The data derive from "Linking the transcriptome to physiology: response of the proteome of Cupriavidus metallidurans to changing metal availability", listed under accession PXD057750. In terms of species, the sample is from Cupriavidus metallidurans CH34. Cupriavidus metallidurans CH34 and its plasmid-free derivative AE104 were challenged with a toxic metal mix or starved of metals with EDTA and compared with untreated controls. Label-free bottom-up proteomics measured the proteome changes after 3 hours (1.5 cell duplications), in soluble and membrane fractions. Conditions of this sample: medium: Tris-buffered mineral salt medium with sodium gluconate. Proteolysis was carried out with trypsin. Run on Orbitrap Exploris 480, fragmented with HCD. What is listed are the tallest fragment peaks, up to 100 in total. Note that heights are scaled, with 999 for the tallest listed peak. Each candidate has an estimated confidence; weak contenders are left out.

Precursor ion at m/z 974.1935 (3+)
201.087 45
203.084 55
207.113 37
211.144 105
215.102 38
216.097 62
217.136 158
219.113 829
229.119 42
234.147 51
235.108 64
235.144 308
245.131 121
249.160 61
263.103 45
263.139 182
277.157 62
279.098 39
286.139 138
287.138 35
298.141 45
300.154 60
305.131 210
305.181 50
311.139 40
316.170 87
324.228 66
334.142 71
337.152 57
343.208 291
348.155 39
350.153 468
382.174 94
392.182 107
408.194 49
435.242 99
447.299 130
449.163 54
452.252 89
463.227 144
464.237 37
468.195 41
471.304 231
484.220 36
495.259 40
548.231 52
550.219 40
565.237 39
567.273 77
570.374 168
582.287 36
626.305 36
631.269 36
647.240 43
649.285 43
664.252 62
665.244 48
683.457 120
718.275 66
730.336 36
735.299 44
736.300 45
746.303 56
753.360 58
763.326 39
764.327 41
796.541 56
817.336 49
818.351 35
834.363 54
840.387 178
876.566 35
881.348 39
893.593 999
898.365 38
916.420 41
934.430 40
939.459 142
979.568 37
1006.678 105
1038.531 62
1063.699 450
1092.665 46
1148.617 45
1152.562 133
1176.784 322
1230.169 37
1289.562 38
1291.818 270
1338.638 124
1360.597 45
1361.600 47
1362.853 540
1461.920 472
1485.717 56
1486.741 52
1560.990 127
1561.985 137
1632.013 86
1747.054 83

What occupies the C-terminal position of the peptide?
R, that is, arginine.

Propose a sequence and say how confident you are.
FAMLYANTDFDAVVADLGLPLIVKPAR, 99%

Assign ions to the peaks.
203.084 = internal AM, 207.113 = internal YA-CO, 211.144 = internal LP, 216.097 = internal NT, 217.136 = internal ML-CO, 219.113 = b2, 229.119 = internal DL, 235.108 = internal YA, 245.131 = internal ML, 249.160 = internal LY-CO, 263.103 = internal DF, 277.157 = internal LY, 286.139 = internal DAV, 287.138 = internal ANT, 300.154 = internal ADL, 316.170 = internal AML, 324.228 = internal LPL, 334.142 = internal FDA, 343.208 = y3, 350.153 = b3, 408.194 = internal MLY, 447.299 = y8(2+), 471.304 = y4, 570.374 = y5, 626.305 = b5, 683.457 = y6, 796.541 = y7, 876.566 = y8-NH3, 893.593 = y8, 1006.678 = y9, 1063.699 = y10, 1176.784 = y11, 1289.562 = b11, 1291.818 = y12, 1360.597 = b12, 1361.600 = b12 M+1, 1362.853 = y13, 1461.920 = y14, 1560.990 = y15, 1561.985 = y15 M+1, 1632.013 = y16, 1747.054 = y17
Likely interfering peptide: YVEAFWNVVSWDFASK (2+), giving 234.147 = y2, 263.139 = b2, 305.181 = y3, 392.182 = b3, 452.252 = y4, 753.360 = y6, 840.387 = y7, 939.459 = y8, 1038.531 = y9, 1152.562 = y10, 1485.717 = y12